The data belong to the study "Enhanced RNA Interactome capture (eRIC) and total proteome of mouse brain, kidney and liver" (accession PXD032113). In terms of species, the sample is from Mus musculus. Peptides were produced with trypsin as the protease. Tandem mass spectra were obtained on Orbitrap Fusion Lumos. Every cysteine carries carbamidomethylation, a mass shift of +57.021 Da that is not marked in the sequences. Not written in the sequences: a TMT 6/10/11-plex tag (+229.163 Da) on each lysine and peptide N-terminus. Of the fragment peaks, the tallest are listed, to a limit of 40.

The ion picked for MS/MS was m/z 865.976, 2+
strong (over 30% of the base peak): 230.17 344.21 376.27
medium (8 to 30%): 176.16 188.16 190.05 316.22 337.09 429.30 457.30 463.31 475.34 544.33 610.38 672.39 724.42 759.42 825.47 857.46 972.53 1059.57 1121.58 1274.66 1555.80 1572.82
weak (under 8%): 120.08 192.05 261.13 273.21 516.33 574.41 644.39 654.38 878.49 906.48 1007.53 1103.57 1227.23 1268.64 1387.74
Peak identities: 376.27 [y1]; 463.31 [y2]; 610.38 [y3]; 724.42 [y4]; 825.47 [y5]; 972.53 [y6]; 1059.57 [y7]; 1274.66 [y9]; 1387.74 [y10]; 344.21 [b1]; 457.30 [b2]; 544.33 [b3]; 672.39 [b4]; 759.42 [b5]; 906.48 [b6]; 1007.53 [b7]; 1121.58 [b8]; 1268.64 [b9]; 654.38 [b4-H2O]; 1103.57 [b8-H2O]; 316.22 [a1]; 429.30 [a2]; 516.33 [a3]; 644.39 [a4]; 878.49 [a6]; 857.46 [parent-NH3++]; 120.08 [immonium F]; 230.17 [tag ion]
Leading candidate: NISQSFTNFSK, 99%
PTMs: only the fixed ones | Theoretical neutral mass: 1729.9405 Da | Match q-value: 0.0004 | Organism: Mus musculus | Observed mass: 1729.937 Da | Residues whose order the peaks leave open: none